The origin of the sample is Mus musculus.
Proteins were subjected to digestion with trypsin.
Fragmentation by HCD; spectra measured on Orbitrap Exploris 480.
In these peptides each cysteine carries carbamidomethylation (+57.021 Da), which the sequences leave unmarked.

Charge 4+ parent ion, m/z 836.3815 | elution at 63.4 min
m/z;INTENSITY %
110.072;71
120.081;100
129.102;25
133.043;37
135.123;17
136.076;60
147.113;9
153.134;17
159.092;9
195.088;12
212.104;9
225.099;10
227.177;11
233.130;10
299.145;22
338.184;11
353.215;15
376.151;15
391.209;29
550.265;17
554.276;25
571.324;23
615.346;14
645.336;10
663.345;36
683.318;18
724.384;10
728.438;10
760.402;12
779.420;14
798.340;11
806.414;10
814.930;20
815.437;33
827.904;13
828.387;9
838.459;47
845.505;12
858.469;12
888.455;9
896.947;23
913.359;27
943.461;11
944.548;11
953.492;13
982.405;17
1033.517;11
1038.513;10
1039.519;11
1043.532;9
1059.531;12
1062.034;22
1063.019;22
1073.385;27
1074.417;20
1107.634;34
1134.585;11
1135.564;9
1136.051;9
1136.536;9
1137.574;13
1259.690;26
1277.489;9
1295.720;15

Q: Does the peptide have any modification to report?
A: Reportable modification: yes; a heavy SILAC label on K28.

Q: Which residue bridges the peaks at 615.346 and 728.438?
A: The gap is 113.092, which matches leucine or isoleucine (L/I), residue mass 113.084.

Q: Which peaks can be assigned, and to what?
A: y1 +K[Label:13C(6)] = 153.13, y3 +AE = 353.22, y5 +YV = 615.35, y6 +L = 728.44, y13^2 = 760.40, y15^2 +SW = 896.95, y16^2 +L = 953.49, y17^2 +C = 1033.52, y18^2 +G = 1062.03, y19^2 +F = 1135.56, b2 +HG = 195.09, b4 +PV = 391.21, b5 +Y = 554.28, b6 +E = 683.32, b7 +D = 798.34, b8 +D = 913.36, b9 +C = 1073.39, b11 +FG = 1277.49, y1-18 = 135.12, y15-17^2 = 888.46, int(SH) = 225.10, int(LL) = 227.18, imm(H) = 110.07, imm(F) = 120.08, imm(C(cam)) = 133.04, imm(Y) = 136.08, imm(W) = 159.09

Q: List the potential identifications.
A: HGPVYEDDCFGCLSWSHSETHLLYVAEK[Label:13C(6)] (confident)